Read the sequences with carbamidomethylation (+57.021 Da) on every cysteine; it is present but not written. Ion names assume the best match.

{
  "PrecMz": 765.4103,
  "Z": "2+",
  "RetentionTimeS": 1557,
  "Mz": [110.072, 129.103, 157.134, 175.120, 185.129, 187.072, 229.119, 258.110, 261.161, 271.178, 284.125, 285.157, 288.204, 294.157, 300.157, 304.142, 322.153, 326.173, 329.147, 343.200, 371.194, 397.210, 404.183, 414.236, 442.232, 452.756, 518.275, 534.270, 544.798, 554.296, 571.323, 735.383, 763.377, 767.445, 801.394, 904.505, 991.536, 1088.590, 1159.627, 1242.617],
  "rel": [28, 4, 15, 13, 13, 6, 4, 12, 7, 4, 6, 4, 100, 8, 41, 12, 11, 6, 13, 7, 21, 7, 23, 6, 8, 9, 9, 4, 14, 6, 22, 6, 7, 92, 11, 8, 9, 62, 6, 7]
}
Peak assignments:
| m/z | ion |
|---|---|
| 288.204 | y2 |
| 767.445 | y7 |
| 1088.590 | y10 |
| 300.157 | b3 |
| 110.072 | immonium H |
| 571.323 | y5 |
| 371.194 | b4 |
| 157.134 | a2 |
| 544.798 | y10++ |
| 185.129 | b2 |
| 175.120 | y1 |
| 258.110 | DAA internal |
| 304.142 | PSH-H2O internal |
| 322.153 | PSH internal |
| 991.536 | y9 |
| 452.756 | y8++ |
| 518.275 | PSHPV internal |
| 904.505 | y8 |
| 442.232 | b5 |
| 397.210 | PADL internal |
| 1242.617 | b13 |
| 763.377 | b8 |
| 343.200 | a4 |
| 187.072 | DA internal |
| 554.296 | y5-NH3 |
| 1159.627 | y11 |
| 284.125 | PAD internal |
| 735.383 | a8 |
| 414.236 | a5 |
| 271.178 | y2-NH3 |
| 229.119 | LD internal |
Proposed sequence: ALDAAPSHPVPADLR, high, 99%
Modifications: none; Formula: C67H108N20O21; Intensity explained: 88%; Neutral mass: 1528.806 Da

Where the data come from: Organism(s): Homo sapiens. Sample details: clinical group: histologically normal; time: adult; material: liver; extract: basic reversed-phase peptide fractionation; method: basic reversed-phase fractionation, LTQ Orbitrap Velos; fraction: 01. Peptides were fragmented with HCD.